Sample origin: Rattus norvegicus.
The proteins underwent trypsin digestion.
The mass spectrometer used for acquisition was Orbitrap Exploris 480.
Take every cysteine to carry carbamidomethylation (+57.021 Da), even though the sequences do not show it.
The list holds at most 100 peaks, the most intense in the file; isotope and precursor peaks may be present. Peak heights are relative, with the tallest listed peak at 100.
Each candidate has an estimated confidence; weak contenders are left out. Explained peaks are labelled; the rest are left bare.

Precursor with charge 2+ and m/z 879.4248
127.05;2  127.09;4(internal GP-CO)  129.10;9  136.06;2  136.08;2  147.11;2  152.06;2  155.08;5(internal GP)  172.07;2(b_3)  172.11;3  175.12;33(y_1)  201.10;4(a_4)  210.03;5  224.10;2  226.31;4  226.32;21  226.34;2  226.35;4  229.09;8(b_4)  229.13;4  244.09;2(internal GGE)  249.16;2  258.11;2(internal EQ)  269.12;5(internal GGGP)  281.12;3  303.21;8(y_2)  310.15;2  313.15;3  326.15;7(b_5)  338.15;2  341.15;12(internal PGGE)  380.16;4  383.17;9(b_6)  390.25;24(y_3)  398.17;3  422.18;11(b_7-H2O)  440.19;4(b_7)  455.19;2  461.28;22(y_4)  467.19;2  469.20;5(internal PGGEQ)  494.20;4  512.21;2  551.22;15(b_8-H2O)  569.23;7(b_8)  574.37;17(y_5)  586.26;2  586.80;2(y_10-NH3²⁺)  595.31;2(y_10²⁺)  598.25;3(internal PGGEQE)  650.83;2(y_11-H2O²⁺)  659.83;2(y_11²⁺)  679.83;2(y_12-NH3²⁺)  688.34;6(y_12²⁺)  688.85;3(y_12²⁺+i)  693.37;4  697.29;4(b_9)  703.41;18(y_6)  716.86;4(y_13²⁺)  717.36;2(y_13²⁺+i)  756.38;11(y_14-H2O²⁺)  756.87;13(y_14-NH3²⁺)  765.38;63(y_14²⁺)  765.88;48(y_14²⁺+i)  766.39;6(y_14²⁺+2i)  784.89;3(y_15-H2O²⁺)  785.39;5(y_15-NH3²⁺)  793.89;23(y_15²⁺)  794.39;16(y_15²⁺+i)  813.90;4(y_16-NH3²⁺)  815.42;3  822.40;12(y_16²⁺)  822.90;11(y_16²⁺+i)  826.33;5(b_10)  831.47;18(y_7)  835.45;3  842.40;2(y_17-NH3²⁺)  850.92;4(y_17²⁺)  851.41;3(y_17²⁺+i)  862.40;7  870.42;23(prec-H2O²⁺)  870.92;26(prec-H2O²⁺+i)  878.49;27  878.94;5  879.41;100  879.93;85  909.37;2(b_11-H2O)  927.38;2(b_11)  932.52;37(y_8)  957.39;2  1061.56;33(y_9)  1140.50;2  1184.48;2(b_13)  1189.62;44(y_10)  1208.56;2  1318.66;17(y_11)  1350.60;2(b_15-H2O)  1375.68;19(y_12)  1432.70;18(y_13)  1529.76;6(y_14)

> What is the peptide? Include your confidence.
GGGGPGGEQETQELASKR
Probability: 99%